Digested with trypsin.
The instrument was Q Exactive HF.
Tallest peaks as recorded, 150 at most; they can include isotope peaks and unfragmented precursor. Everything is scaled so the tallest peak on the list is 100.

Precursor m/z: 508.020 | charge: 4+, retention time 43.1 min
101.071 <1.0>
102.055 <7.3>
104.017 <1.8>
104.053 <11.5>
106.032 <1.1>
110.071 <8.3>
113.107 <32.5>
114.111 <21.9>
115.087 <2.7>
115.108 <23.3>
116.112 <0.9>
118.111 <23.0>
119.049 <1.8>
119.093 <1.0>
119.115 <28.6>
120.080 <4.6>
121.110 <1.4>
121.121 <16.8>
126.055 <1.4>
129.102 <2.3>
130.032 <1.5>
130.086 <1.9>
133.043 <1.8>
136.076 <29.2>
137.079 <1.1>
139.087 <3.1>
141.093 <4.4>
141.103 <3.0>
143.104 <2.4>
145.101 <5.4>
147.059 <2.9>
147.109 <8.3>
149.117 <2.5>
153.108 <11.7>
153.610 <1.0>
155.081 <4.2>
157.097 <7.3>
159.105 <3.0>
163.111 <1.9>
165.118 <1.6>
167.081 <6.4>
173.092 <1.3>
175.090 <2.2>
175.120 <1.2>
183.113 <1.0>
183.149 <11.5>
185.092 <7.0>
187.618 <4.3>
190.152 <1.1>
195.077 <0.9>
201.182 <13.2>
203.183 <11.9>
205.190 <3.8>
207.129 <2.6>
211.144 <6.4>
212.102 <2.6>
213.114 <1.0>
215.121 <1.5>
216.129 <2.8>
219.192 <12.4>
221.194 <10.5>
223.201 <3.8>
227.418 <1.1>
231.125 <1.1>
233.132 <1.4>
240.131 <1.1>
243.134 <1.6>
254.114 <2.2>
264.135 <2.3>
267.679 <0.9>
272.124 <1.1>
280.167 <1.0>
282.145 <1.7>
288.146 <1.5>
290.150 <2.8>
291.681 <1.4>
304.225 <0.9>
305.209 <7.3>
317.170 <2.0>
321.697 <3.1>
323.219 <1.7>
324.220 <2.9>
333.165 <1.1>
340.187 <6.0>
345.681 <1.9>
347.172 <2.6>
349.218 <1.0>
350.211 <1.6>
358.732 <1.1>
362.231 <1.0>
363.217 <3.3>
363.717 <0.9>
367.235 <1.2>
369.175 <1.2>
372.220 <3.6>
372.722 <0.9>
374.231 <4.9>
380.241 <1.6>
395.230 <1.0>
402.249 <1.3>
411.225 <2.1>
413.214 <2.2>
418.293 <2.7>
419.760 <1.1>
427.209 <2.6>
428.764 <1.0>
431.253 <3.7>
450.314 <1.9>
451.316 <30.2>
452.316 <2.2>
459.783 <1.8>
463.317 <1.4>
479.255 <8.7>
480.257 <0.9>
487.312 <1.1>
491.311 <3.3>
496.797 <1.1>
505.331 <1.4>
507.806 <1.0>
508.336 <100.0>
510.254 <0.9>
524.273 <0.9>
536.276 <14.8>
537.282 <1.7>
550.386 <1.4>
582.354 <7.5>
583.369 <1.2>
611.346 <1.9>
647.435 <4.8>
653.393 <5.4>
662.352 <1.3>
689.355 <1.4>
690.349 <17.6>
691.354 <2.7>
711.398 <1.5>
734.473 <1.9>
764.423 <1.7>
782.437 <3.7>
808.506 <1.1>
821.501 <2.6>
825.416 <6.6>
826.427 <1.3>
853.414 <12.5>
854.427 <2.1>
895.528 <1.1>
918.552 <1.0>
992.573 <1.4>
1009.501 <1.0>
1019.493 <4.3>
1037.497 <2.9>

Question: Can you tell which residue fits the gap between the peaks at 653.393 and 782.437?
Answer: Gap: 129.044 | Match: glutamate (E) | Residue mass: 129.043

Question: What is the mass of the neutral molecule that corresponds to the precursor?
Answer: The value is 2028.051 Da, the product of (m/z − 1.00728) and 4.

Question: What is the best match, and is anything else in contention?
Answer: [+304.2054]-C[+71.0371]GPGYPSPLEAMK[+304.2054] - high

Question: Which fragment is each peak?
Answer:
| m/z | ion |
|---|---|
| 102.055 | imm. E |
| 104.053 | imm. M |
| 113.107 | tag reporter |
| 114.111 | tag reporter |
| 115.108 | tag reporter |
| 116.112 | tag reporter |
| 118.111 | tag reporter |
| 119.115 | tag reporter |
| 121.110 | tag reporter |
| 121.121 | tag reporter |
| 136.076 | imm. Y |
| 137.079 | imm. Y isotope |
| 212.102 | GPG internal |
| 264.135 | PSP-18 internal |
| 282.145 | PSP internal |
| 291.681 | y2^2 |
| 305.209 | tag ion |
| 340.187 | PLE internal |
| 395.230 | PSPL internal |
| 411.225 | PLEA internal |
| 451.316 | y1 |
| 452.316 | y1 isotope |
| 479.255 | b1 |
| 480.257 | b1 isotope |
| 524.273 | PSPLE internal |
| 536.276 | b2 |
| 537.282 | b2 isotope |
| 582.354 | y2 |
| 653.393 | y3 |
| 662.352 | a4 |
| 690.349 | b4 |
| 691.354 | b4 isotope |
| 764.423 | y4-18 |
| 782.437 | y4 |
| 825.416 | a5 |
| 853.414 | b5 |
| 895.528 | y5 |
| 992.573 | y6 |
| 1009.501 | a7 |
| 1019.493 | b7-18 |
| 1037.497 | b7 |

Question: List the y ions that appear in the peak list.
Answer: y1, y2, y3, y4, y5 and y6.

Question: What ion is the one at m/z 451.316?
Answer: The annotation at m/z 451.316 is y1, which stands for the last residue (K), charge 1+.

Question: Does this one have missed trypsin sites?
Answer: Missed sites: 0.

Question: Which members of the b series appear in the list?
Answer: b1, b2, b4, b5 and b7.